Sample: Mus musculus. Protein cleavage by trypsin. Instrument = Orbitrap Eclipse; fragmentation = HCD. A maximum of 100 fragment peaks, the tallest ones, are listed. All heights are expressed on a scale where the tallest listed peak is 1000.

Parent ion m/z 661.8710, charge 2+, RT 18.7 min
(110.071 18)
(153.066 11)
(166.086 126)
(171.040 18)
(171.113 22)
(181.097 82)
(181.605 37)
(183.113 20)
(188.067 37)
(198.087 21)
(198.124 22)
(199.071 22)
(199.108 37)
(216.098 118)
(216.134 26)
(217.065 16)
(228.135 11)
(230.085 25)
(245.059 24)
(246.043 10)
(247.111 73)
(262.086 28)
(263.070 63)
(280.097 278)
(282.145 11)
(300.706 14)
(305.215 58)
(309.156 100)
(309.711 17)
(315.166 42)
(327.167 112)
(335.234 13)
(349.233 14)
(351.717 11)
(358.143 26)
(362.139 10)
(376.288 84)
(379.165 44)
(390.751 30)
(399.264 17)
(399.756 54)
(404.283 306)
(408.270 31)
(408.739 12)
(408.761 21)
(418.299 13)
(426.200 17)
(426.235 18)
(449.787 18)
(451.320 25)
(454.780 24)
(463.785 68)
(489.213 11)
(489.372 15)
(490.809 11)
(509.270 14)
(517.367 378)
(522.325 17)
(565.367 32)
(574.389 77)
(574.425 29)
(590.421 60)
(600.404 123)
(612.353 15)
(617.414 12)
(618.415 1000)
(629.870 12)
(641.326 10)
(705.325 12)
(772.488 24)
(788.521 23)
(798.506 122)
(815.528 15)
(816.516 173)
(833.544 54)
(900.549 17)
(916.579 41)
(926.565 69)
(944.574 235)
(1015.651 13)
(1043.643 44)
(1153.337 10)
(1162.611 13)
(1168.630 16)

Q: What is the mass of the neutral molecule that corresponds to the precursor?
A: That works out to 1321.727 Da: (m/z − 1.00728) × 2.

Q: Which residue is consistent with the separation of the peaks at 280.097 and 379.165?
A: The gap comes to 99.068. The residue that fits is valine (V), residue mass 99.068.

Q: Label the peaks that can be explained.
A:
int TP-CO	171.113
int TP-H2O	181.097
int TP	199.108
y2-CH4SO	216.098
int QV	228.135
int VM(ox)	247.111
y2-H2O	262.086
y2-NH3	263.070
y2	280.097
whole tag	305.215
int PTQ-H2O	309.156
y3-CH4SO	315.166
int PTQ	327.167
y3-NH3	362.139
a1	376.288
y3	379.165
b1	404.283
int PTQV	426.235
y4-H2O	489.213
a2	489.372
b2	517.367
a3	590.421
b3-H2O	600.404
b3	618.415
precursor-CH4SO++	629.870
y6-CH4SO	641.326
y6	705.325
a5	788.521
b5-H2O	798.506
b5	816.516
a6	916.579
b6-H2O	926.565
b6	944.574
a7	1015.651
b7	1043.643

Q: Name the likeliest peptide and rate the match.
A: {"(tmtpro)-VLTPTQVM(ox)N": "very high"}

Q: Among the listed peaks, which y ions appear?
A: y2, y3 and y6.

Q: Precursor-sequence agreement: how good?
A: The theoretical m/z is 661.8691, which gives an error of +2.9 ppm.

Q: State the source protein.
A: Phosphatidylethanolamine-binding protein 1 (Pebp1, P70296), residues 40 to 48.

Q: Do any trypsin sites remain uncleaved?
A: No.